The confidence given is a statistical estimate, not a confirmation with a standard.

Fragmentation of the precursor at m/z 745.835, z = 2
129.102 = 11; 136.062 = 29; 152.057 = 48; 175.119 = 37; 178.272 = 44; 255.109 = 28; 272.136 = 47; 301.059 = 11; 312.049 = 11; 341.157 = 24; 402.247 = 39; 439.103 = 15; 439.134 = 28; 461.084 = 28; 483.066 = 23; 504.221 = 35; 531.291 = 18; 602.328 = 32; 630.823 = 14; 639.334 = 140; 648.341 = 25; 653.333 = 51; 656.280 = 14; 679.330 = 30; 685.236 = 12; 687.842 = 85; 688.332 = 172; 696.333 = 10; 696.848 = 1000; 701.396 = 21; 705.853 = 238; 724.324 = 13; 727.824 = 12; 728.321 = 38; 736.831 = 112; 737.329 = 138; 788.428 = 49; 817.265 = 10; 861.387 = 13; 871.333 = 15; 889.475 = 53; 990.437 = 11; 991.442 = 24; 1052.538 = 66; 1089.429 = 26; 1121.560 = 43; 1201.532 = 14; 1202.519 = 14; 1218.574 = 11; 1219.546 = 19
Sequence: DRS[+79.9663]YTSVAELNR - very high
Intensity explained: 68%
Precursor neutral mass: 1489.655 Da
Assigned peaks:
175.12 → y1
255.11 → b2-17
272.14 → b2
341.16 → b3-98
402.25 → y3
439.13 → b3
504.22 → b4-98
531.29 → y4
602.33 → y5
639.33 → y11-98^2
685.24 → b5-18
696.85 → p-98^2
701.40 → y6
736.83 → p-18^2
737.33 → p-17^2
788.43 → y7
871.33 → b7-18
889.48 → y8
991.44 → b9-98
1052.54 → y9
1089.43 → b9
1121.56 → y10-98
1201.53 → y10-18
1202.52 → b10
1218.57 → b11-98
1219.55 → y10

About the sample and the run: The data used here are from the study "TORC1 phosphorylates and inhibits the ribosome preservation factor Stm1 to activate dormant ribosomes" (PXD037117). Species listed for the study: Saccharomyces cerevisiae and Homo sapiens. Experimental condition: extract: phosphopeptides (Fe(III)-IMAC enrichment). Which instrument? Orbitrap Fusion Lumos.